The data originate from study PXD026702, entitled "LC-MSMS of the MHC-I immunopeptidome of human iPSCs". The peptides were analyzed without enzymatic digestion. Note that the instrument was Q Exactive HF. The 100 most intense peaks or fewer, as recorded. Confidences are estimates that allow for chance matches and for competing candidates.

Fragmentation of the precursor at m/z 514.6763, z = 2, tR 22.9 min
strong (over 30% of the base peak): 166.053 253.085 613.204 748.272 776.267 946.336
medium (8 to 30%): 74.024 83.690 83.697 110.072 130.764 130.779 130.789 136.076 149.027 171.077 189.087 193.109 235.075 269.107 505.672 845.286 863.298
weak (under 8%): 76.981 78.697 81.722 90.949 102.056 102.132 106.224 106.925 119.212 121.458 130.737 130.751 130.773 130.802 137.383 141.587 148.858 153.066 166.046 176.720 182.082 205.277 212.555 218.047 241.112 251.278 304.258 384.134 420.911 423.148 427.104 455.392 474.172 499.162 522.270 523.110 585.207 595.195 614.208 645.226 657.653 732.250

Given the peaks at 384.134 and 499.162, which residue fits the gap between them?
Spacing 115.028 -> aspartate (D), residue mass 115.027.

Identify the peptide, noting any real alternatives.
HMDDGGYSM(+15.99), 0.99

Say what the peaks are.
mz,ion
166.053,y1
253.085,y2
645.226,y6
269.107,b2
384.134,b3
499.162,b4
613.204,b6
776.267,b7
863.298,b8
102.056,y1-CH4SO
189.087,y2-CH4SO
235.075,y2-H2O
595.195,b6-H2O
845.286,b8-H2O
423.148,b8-H2O(2+)
241.112,a2
585.207,a6
748.272,a7
505.672,parent-H2O(2+)
110.072,immonium H
136.076,immonium Y
614.208,b6+i

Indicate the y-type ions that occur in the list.
y1, y2 and y6.